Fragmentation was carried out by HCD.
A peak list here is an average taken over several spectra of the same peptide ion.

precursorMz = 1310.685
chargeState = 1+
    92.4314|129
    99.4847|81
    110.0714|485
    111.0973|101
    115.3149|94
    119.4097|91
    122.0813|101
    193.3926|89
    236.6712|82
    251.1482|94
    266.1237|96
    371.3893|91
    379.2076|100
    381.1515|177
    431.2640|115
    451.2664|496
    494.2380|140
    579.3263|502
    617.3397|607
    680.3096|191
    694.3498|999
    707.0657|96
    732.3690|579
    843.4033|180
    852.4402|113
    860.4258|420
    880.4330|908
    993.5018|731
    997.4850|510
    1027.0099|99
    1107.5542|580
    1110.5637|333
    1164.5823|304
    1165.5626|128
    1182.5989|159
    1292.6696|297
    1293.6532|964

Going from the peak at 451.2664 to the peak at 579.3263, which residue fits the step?
Delta = 128.0599; match: glutamine (Q) (residue mass 128.0586).

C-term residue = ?
The residue is lysine (K).

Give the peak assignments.
mz,ion
431.2640,y4
617.3397,y5 +W
732.3690,y6 +D
860.4258,y7 +Q
997.4850,y8 +H
1110.5637,y9 +L
451.2664,b4
579.3263,b5 +Q
694.3498,b6 +D
880.4330,b7 +W
993.5018,b8 +L
1107.5542,b9 +N
1164.5823,b10 +G
843.4033,y7-NH3
852.4402,a7
1292.6696,p-H2O
1293.6532,p-NH3
251.1482,int LH
266.1237,int HQ
379.2076,int LHQ
381.1515,int HQD
494.2380,int LHQD
110.0714,Imm-H

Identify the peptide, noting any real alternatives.
* TVLHQDWLNGK (99%)

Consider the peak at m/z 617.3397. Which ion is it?
The ion y5 accounts for m/z 617.3397: the last 5 residues (WLNGK), charge 1+.